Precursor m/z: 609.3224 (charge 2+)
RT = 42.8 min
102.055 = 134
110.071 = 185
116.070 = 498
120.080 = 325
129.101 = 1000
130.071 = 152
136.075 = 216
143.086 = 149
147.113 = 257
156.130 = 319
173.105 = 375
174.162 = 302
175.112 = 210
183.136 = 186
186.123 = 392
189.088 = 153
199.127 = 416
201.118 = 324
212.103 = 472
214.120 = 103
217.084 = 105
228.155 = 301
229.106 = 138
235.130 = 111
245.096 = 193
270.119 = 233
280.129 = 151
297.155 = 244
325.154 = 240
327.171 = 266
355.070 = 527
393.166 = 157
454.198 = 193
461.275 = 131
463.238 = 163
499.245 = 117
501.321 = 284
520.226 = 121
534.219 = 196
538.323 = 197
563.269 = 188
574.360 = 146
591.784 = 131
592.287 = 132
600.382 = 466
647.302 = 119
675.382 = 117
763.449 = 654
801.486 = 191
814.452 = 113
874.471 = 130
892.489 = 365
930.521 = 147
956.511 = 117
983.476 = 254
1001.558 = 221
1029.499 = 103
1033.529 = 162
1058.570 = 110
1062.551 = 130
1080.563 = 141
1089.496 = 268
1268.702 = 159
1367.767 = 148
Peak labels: 147.11: y1+; 1001.56: y9+; 801.49: y7+; 189.09: a2+; 930.52: y8+; 574.36: y5+; 102.06: immonium E; 461.28: y4+; 217.08: b2+
Suggested sequence: DTAENLINSIK (prob. 85%)
Elemental formula: C51H88N14O20; Backbone bonds with an ion: 6 of 10; Termini: one end was not made by the enzyme

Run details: Digestion was done with trypsin.